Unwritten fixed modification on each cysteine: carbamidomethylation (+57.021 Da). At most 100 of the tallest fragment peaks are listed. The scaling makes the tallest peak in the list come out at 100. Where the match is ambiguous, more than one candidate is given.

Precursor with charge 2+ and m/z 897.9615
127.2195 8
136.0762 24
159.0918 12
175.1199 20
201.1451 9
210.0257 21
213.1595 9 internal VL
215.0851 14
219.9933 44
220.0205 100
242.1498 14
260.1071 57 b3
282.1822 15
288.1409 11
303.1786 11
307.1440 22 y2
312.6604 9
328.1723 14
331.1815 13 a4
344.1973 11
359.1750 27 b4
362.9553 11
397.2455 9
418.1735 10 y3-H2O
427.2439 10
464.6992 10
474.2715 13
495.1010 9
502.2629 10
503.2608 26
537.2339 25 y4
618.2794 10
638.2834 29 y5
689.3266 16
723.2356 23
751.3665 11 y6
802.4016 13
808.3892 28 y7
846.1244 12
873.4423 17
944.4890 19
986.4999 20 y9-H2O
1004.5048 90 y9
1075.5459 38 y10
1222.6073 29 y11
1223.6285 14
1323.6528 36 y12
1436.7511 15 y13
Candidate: AGMVLTFAPVGLTTECK
Match probability: 99%
Chemical formula: C79H131N19O24S2; Theoretical neutral mass: 1793.9056 Da; Bonds covered: 11 of 16; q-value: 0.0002; Source protein: Elongation factor 1-alpha (BN1205_013060, A0A0F7US18); Location: 260-276; Protein's organism: Toxoplasma gondii; Order taken from the database: A1-M3, P9-V10, T14-E15, C16-K17

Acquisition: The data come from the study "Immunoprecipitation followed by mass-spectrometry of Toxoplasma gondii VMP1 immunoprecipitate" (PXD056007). The sample was sourced from Toxoplasma gondii RH. Sample conditions: strain: RH TIR1; material: tachyzoites grown in human foreskin fibroblasts; genotype: parental (RHTIR1); treatment: no auxin (IAA); time: 48 h post-infection; extract: anti-HA immunoprecipitate. Proteins were digested with trypsin. MS2 spectra: HCD, acquired on Q Exactive HF.